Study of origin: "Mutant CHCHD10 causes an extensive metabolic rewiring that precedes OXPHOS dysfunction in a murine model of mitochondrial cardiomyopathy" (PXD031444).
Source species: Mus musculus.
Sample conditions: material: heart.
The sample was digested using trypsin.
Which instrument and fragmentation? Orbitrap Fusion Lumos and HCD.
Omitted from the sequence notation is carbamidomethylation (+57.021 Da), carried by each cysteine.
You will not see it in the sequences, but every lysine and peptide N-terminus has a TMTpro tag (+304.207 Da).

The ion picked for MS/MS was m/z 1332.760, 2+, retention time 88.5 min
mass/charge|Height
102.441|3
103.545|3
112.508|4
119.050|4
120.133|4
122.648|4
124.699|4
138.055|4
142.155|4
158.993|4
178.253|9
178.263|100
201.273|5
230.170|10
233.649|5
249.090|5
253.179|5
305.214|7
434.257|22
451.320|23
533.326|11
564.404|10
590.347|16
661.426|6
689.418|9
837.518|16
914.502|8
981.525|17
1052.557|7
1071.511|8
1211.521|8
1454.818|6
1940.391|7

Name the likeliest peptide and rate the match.
EVGVYEALKDDSWLK [firm]

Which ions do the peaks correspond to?
451.320 [y1], 434.257 [b1], 981.525 [b6], 837.518 [y4], 590.347 [b3], 533.326 [b2], 564.404 [y2], 689.418 [b4], 914.502 [b11^2], 1052.557 [b7], 305.214 [cleaved tag]